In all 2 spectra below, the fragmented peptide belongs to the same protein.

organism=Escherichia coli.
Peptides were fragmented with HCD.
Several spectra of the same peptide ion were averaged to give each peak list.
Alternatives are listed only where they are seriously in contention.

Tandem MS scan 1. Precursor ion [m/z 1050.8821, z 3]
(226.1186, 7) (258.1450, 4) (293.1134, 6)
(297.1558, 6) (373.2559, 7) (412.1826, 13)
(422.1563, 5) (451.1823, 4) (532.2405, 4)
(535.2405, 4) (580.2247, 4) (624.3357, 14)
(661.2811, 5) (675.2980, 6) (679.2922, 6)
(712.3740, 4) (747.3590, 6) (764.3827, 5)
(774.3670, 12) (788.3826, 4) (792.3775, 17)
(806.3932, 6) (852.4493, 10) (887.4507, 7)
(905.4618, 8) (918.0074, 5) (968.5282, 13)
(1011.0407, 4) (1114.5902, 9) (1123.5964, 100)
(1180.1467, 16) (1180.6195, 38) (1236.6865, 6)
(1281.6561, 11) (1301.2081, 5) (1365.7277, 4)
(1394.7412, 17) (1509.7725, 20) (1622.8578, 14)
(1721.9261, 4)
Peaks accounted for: y3 +VVR (373.2559), y6 +HSD (712.3740), y8 +KQ (968.5282), y10 +PD (1180.6195), y11 +T (1281.6561), y12 +L (1394.7412), y13 +N(+0.98) (1509.7725), y14 +I (1622.8578), y15 +V (1721.9261), y16^2 +L (918.0074), y18^2 +AD (1011.0407), y20^2 +PQ (1123.5964), y21^2 +I (1180.1467), y22^2 +L (1236.6865), y23^2 +E (1301.2081), y24^2 +E (1365.7277), b3 +VGT (258.1450), b6 +YEE (679.2922), b7 +L (792.3775), b8 +I (905.4618), y15-18^2 (852.4493), y20-18^2 (1114.5902), b5-18 (532.2405), b6-18 (661.2811), b7-18 (774.3670), b8-18 (887.4507), a7 (764.3827), PQ internal (226.1186), YE internal (293.1134), PQA internal (297.1558), PQAD internal (412.1826), YEE internal (422.1563), GTYE internal (451.1823), YEEL internal (535.2405), PQADLV internal (624.3357)
Best candidate: VGTYEELIPQADLVIN(+0.98)LTPDKQHSDVVR - secure, 99%

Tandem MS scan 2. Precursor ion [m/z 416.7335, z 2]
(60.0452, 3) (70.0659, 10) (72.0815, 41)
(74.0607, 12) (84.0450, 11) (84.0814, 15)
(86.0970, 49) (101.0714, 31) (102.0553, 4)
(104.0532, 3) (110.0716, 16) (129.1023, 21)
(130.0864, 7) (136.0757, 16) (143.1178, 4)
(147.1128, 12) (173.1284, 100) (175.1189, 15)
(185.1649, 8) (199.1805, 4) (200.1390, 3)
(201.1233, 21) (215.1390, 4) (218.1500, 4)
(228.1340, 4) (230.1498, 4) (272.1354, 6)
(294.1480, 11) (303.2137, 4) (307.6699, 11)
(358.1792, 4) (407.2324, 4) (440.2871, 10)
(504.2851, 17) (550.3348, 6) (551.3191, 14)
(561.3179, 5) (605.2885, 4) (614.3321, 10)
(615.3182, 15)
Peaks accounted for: y1 +K (147.1128), y2 +M(+15.99) (294.1480), y3 +L (407.2324), y4 +P (504.2851), b2 +TV (201.1233), y1-18 (129.1023), y1-17 (130.0864), y2-64 (230.1498), y4-64 (440.2871), y5-17 (615.3182), a1 (74.0607), a2 (173.1284), VQ-28 internal (200.1390), VQ internal (228.1340), PLM(+15.99) internal (358.1792), P immonium (70.0659), V immonium (72.0815), Q-17 immonium (84.0450), K-17 immonium (84.0814), L/I immonium (86.0970), Q immonium (101.0714), M immonium (104.0532)
Best candidate: TVQPLM(+15.99)K - secure, 99%

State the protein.
Ketol-acid reductoisomerase (NADP(+)) (ilvC, P05793).

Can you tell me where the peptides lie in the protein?
VGTYEELIPQADLVINLTPDKQHSDVVR (89-116), TVQPLMK (117-123).

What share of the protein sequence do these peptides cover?
The peptides include 35 of the 491 residues of the protein (7%).